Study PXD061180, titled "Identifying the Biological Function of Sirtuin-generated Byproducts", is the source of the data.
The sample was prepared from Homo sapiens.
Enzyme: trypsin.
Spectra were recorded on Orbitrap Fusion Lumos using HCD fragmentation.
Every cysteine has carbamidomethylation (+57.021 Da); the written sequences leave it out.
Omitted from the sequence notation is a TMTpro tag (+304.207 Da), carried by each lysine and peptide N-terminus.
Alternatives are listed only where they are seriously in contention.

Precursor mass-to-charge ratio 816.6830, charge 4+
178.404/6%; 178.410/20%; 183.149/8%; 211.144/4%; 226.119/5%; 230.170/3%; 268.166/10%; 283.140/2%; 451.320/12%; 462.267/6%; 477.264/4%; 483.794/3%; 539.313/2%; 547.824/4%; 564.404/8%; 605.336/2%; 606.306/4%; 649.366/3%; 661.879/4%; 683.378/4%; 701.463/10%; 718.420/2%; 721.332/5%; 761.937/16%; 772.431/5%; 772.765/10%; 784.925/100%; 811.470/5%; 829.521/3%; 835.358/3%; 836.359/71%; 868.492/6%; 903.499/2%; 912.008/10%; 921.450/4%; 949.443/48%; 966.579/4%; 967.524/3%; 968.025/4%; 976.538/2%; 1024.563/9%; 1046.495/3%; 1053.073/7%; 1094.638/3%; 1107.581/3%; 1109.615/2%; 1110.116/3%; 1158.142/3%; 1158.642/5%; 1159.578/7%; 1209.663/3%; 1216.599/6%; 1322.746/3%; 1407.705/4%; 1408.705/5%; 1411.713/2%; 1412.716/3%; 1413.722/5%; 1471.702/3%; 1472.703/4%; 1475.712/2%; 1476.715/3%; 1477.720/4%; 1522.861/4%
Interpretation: GDEDDIPLGPQSNVSLLDQHQHLK - confident, 99%
Mods: only the fixed ones | Chemical formula: C129[13C]14H229N35[15N]4O47 | Calculated mass: 3262.7079 Da | Error: -1.5 ppm | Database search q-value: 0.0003 | From protein: Probable ATP-dependent RNA helicase DDX41 (DDX41, Q9UJV9) | Residues: 72-95 | Taxon: Homo sapiens | Precursor neutral mass: 3262.703 Da | Order taken from the database: G1-D2, P10-Q11
Marked peaks:
y1	451.32
y2	564.40
y3	701.46
y4	829.52
y5	966.58
y5++	483.79
y6	1094.64
y6++	547.82
y7	1209.66
y7++	605.34
y8	1322.75
y8++	661.88
y9++	718.42
y10	1522.86
y10++	761.94
y11++	811.47
y12++	868.49
y13++	912.01
y15++	1024.56
y15+++	683.38
y16++	1053.07
y17++	1109.62
y18++	1158.14
y18+++	772.43
b2	477.26
b3	606.31
b4	721.33
b5	836.36
b6	949.44
b7	1046.50
b8	1159.58
b9	1216.60
y6-NH3++	539.31
y13-NH3++	903.50
y14-NH3++	967.52
a6	921.45
internal IP-CO	183.15
internal IP	211.14
internal PQ	226.12
internal PLG	268.17
internal GPQ	283.14
y18+++ M+1	772.77
y14-NH3++ M+1	968.03
y17++ M+1	1110.12
y18++ M+1	1158.64